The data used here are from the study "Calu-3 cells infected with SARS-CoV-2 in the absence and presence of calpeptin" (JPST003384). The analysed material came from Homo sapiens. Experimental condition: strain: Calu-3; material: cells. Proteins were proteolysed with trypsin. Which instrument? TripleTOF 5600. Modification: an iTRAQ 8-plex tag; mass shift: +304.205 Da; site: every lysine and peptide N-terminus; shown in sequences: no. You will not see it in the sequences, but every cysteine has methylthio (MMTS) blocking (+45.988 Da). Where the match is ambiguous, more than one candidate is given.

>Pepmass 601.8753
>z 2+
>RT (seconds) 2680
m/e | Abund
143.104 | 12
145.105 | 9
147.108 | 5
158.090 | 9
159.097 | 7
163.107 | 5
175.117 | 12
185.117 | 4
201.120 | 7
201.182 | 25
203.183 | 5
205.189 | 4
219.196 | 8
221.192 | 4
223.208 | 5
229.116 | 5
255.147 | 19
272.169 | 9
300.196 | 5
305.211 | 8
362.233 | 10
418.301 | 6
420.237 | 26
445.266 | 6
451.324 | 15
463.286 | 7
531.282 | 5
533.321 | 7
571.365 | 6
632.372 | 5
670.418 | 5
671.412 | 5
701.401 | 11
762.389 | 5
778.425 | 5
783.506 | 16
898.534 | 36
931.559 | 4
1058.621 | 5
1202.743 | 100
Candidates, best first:
1. DIVSLVPR - 0.99
Calculated mass: 1201.7337 Da
Mass error: +1.9 ppm
Intensity explained: 29%
Backbone bonds with an ion: 5 of 7
Organism: Homo sapiens
Observed mass: 1201.736 Da
Peaks accounted for:
  158.090 y1-NH3
  175.117 y1
  255.147 y2-NH3
  272.169 y2
  305.211 intact tag
  420.237 b1
  533.321 b2
  571.365 y5
  670.418 y6
  701.401 b4-H2O
  783.506 y7
  931.559 b6